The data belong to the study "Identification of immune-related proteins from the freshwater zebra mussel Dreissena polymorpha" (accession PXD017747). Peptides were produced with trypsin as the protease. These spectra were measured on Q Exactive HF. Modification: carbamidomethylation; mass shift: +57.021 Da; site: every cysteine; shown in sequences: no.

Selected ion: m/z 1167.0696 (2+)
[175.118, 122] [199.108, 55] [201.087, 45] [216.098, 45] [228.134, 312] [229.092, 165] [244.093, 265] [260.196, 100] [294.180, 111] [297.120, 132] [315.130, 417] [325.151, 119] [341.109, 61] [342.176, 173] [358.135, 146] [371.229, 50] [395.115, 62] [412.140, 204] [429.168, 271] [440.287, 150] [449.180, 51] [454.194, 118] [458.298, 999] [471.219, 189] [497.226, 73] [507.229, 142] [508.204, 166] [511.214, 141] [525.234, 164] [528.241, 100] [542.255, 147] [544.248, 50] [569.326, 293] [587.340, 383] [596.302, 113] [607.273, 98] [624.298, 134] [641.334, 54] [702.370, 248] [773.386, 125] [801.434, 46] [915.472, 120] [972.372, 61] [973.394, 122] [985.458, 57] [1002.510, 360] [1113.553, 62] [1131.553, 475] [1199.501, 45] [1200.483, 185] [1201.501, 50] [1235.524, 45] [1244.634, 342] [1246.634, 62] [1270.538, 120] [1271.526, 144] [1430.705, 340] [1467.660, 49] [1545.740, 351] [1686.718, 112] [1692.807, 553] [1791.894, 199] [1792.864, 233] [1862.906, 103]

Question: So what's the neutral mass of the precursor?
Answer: The value is 2332.125 Da, the product of (m/z − 1.00728) and 2.

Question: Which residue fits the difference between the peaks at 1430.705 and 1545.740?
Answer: The observed gap, 115.035, agrees with the residue mass of aspartate (D), 115.027.

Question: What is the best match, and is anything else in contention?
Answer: LNNEAVFDWIESNVDEPTIK (very high)

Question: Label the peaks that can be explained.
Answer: {"y2": 260.196, "y4": 458.298, "y5": 587.340, "y6": 702.370, "y7": 801.434, "y8": 915.472, "y9": 1002.510, "y10": 1131.553, "y11": 1244.634, "y12": 1430.705, "y13": 1545.740, "y14": 1692.807, "y15": 1791.894, "y16": 1862.906, "b2": 228.134, "b3": 342.176, "b4": 471.219, "b5": 542.255, "y4-18": 440.287, "y5-18": 569.326, "y10-18": 1113.553, "b3-17": 325.151, "b4-17": 454.194, "b5-17": 525.234, "b6-17": 624.298, "int. PT": 199.108, "int. EA": 201.087, "int. NE-28": 216.098, "int. NN": 229.092, "int. NE": 244.093, "int. NEA-18": 297.120, "int. NEA": 315.130, "int. NNE": 358.135, "int. FDW": 449.180}